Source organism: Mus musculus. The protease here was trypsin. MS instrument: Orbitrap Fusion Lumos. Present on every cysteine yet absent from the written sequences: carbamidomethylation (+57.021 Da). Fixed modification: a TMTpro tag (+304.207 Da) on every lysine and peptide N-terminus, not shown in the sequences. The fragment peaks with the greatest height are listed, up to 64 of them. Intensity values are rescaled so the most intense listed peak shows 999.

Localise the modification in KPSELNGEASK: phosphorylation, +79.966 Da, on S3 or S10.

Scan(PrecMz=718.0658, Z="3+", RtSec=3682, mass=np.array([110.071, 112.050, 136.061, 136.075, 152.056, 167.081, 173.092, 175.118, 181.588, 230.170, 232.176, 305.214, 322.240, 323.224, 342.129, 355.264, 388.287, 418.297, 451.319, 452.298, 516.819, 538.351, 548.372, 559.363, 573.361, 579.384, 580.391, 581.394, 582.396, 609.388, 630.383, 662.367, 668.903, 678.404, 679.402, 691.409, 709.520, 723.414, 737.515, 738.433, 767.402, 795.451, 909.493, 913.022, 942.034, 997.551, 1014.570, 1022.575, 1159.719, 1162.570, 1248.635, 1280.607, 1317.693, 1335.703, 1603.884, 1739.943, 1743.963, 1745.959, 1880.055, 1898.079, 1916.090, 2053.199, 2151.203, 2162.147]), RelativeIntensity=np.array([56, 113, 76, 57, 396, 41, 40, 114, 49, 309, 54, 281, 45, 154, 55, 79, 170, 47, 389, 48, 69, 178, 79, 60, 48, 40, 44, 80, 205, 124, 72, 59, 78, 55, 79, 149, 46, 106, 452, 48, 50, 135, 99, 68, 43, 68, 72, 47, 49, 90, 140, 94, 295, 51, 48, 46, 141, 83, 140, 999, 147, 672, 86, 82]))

S3 is the modified position, so the peptide reads KPS[Phospho]ELNGEASK. When tested against y2 at 538.351, y3 at 609.388 and y5 at 795.451, the placement at S3 holds and the placement at S10 does not.

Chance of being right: 0.99
Fragment matches: 451.319 -> y1 +K, 538.351 -> y2 +S, 609.388 -> y3 +A, 738.433 -> y4 +E, 795.451 -> y5 +G, 909.493 -> y6 +N, 1022.575 -> y7 +L, 737.515 -> b1 +K, 1317.693 -> y10-H3PO4, 452.298 -> b3-H3PO4++, 516.819 -> b4-H3PO4++, 573.361 -> b5-H3PO4++, 630.383 -> b6-H3PO4++, 723.414 -> b8-H3PO4++, 1603.884 -> b10-H3PO4, 709.520 -> a1, 305.214 -> intact tag